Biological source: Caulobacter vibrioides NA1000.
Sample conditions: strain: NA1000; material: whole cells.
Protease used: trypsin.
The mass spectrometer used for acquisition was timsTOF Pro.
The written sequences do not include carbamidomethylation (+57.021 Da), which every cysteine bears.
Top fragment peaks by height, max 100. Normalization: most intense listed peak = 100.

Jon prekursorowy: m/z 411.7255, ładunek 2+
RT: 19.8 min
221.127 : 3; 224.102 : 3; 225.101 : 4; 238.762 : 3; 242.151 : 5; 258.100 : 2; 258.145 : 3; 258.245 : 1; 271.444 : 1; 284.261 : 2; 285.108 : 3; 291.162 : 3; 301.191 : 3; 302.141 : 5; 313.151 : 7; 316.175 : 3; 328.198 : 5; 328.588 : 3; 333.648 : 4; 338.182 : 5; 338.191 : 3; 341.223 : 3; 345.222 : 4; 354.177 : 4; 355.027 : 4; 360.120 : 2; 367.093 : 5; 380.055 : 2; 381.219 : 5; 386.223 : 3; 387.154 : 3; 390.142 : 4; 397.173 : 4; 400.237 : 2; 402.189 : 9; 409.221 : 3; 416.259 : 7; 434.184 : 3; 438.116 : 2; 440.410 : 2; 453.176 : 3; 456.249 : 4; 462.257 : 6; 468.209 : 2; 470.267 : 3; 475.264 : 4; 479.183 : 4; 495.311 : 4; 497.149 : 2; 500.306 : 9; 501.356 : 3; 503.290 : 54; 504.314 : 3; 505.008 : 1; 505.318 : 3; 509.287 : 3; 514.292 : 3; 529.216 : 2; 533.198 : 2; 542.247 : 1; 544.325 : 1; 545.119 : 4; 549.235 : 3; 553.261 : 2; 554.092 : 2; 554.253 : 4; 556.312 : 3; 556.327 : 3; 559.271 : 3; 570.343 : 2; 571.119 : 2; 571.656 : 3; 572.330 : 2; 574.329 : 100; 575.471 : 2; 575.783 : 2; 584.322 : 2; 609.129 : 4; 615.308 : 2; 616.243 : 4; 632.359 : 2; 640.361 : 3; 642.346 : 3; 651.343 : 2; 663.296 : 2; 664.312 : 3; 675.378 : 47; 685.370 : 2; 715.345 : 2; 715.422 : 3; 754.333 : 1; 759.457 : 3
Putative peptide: FTASAAVR, probability 0.98
PTMs: none
Mass error: -3.8 ppm
Backbone bonds with an ion: 5 of 7
From protein: TonB-dependent outer membrane receptor (CCNA_01738, A0A0H3C848)
Neutral mass: 821.436 Da
What each peak is:
574.329,y6+
503.290,y5+
675.378,y7+
416.259,y4+
328.198,y3-NH3+
242.151,internal-AAV
345.222,y3+
221.127,a2+
338.191,y7++
556.312,y6-H2O+